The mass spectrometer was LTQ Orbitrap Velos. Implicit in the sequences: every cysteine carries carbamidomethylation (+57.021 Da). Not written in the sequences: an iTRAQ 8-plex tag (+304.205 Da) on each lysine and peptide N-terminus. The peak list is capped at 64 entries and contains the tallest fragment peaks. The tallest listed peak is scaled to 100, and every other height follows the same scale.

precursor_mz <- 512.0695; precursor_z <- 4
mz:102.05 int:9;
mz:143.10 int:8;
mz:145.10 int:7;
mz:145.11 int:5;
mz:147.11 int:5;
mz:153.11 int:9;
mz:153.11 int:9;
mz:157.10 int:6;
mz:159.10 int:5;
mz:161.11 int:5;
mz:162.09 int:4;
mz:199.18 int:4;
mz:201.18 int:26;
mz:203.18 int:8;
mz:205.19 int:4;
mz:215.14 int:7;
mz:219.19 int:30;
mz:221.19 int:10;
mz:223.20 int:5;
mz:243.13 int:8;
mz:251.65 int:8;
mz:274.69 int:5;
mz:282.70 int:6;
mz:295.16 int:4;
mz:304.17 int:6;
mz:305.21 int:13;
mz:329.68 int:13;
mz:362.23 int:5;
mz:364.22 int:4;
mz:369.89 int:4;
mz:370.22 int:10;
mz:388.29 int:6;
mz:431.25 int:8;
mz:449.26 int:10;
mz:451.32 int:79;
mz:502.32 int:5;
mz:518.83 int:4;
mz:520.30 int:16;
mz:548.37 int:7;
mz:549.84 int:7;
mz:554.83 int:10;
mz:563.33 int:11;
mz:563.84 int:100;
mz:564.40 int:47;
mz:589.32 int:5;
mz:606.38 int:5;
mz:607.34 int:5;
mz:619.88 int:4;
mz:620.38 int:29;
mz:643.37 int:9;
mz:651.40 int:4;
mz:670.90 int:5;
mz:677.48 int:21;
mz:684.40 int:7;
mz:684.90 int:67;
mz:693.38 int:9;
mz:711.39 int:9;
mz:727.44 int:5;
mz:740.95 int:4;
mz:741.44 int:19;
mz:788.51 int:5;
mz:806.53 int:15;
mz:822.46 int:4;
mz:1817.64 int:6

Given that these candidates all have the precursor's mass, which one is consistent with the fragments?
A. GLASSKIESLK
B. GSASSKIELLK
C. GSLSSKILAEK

B.

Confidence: 99%
What each peak is:
102.05,E immonium
215.14,internal IE-CO
243.13,internal IE
282.70,y2²⁺
305.21,tag ion
362.23,b1
431.25,b2-H2O
449.26,b2
451.32,y1
520.30,b3
554.83,b6-H2O²⁺
563.84,b6²⁺
564.40,y2
589.32,b4-H2O
607.34,b4
620.38,b7²⁺
677.48,y3
684.90,b8²⁺
741.44,b9²⁺
788.51,y4-H2O
806.53,y4